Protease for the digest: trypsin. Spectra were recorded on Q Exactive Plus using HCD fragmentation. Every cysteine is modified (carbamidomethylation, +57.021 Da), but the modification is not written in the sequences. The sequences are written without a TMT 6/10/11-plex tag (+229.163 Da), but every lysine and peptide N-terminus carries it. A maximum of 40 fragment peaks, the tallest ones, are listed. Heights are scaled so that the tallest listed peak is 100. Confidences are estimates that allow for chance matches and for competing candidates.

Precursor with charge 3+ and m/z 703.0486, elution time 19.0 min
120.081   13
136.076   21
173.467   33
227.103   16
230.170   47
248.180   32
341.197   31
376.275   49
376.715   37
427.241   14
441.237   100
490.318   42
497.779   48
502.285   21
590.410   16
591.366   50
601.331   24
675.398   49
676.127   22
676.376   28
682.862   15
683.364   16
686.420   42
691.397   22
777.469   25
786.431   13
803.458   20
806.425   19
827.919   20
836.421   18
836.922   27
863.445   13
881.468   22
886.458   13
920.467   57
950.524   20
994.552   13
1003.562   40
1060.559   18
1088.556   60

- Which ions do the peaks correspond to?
  Imm-F (120.081); Imm-Y (136.076); whole tag (230.170); b4²⁺ (341.197); y1 (376.275); b5²⁺ (376.715); b6²⁺ (441.237); y2 (490.318); b7²⁺ (497.779); y4 (675.398); y5-NH3 (786.431); y5 (803.458); b6 (881.468); y6 (950.524); b7 (994.552)

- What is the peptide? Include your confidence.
  LSHNAEIYFQGQNK
Assignment confidence: 0.99
Runners-up: nothing close